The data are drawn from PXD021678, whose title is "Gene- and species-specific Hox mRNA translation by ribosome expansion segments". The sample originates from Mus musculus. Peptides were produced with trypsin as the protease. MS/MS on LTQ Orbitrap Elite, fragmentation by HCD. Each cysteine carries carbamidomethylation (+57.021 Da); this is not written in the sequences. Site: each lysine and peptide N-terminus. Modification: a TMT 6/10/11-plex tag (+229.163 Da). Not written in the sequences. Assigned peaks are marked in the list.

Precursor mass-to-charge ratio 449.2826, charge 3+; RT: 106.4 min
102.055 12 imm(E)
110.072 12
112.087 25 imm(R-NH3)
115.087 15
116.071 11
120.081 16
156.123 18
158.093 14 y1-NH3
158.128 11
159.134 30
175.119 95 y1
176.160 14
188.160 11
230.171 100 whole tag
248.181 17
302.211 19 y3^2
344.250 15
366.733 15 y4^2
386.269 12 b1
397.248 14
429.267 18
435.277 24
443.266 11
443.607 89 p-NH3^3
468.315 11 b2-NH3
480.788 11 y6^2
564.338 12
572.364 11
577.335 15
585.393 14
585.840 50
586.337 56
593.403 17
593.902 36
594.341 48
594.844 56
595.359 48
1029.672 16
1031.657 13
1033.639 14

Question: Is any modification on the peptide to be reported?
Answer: No modifications to list.

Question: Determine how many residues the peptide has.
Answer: The peptide is 7 residues long.

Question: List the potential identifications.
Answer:
1. RVEEAKR (confidence 98%)

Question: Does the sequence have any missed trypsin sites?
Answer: Yes, 2; the enzyme did not cut after R1 and K6.